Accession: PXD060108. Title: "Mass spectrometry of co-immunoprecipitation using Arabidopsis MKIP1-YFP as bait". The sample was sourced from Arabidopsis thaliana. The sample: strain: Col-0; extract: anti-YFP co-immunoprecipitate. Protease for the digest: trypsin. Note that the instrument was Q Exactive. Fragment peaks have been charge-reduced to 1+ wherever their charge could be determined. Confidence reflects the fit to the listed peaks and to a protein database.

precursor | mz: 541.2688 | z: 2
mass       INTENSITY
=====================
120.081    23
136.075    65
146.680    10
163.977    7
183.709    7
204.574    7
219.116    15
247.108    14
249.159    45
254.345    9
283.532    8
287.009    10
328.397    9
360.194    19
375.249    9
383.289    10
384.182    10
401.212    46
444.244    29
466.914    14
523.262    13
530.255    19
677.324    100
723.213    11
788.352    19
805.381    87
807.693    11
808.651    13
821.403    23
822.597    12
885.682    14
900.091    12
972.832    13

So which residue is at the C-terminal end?
The residue is arginine (R).

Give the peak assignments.
120.081 = immonium F, 136.075 = immonium Y, 249.159 = a2, 384.182 = y3-NH3, 401.212 = y3, 530.255 = y4, 677.324 = y5, 788.352 = y6-NH3, 805.381 = y6

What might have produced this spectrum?
#1 LYQFEPER, 99%